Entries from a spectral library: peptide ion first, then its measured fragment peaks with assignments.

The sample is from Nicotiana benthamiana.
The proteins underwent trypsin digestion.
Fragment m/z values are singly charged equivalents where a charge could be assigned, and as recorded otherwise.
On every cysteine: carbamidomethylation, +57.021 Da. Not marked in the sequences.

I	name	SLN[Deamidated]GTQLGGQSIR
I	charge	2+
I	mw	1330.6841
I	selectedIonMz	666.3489
|Mass|I|label|
|:---|:---|:---|
|101.071|5|Q immonium|
|120.081|14||
|129.102|6||
|136.076|7||
|158.092|7|y1-NH3|
|173.128|77|a2|
|175.119|18|y1|
|186.087|6|int. GQ|
|201.123|23|b2|
|256.093|5||
|333.155|12||
|375.235|8|y3|
|384.150|5||
|387.180|6||
|402.162|7|int. N[Deamidated]GTQ|
|515.245|6||
|560.314|13|y5|
|576.298|13||
|584.266|6|b6-H2O|
|617.336|100|y6|
|631.303|6||
|648.345|8||
|649.312|22||
|715.357|5|b7|
|730.420|57|y7|
|772.419|18||
|840.468|5|y8-H2O|
|841.451|5|y8-NH3|
|858.477|29|y8|
|901.460|6||
|959.525|16|y9|
|998.536|6|y10-H2O|
|1000.531|7||
|1016.546|16|y10|
|1096.539|9||
|1113.561|32|y11-H2O|
|1131.574|76|y11|
|1131.590|6||
|1244.660|5|y12|
|1313.679|7||
END
Chance of being right: 99%